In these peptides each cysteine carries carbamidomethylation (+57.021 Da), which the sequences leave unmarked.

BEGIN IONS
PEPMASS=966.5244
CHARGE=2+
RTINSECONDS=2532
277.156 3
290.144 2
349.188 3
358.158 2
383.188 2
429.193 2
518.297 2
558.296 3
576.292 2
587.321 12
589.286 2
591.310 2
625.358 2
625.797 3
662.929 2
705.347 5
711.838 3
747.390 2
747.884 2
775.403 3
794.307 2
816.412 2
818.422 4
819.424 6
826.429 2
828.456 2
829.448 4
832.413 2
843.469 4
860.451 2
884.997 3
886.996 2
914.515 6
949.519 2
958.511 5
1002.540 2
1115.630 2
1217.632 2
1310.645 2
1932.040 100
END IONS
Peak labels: 277.156 -> b2, 290.144 -> y2, 558.296 -> b5-H2O, 576.292 -> b5, 587.321 -> y5, 705.347 -> b6, 818.422 -> b7, 826.429 -> y7-NH3, 828.456 -> y15²⁺, 843.469 -> y7, 884.997 -> y16²⁺, 914.515 -> y8, 1217.632 -> b11, 1932.040 -> p
Sequence: YLALDELLSAQKPLSDR
How sure: almost certain
Close rivals: none
Calculated monoisotopic mass: 1931.0364 Da
Error: -1.1 ppm
Bond coverage: 10 of 16
Protein: Tryptophan 2,3-dioxygenase (kynA, Q9A4E8)
Location: 10-26
Neutral mass: 1931.034 Da
Residues the ladder does not order: A3-D5, L8-S9, P13-S15, D16-R17

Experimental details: Sample organism: Caulobacter vibrioides NA1000. Cleavage enzyme: trypsin. Acquisition instrument: timsTOF Pro.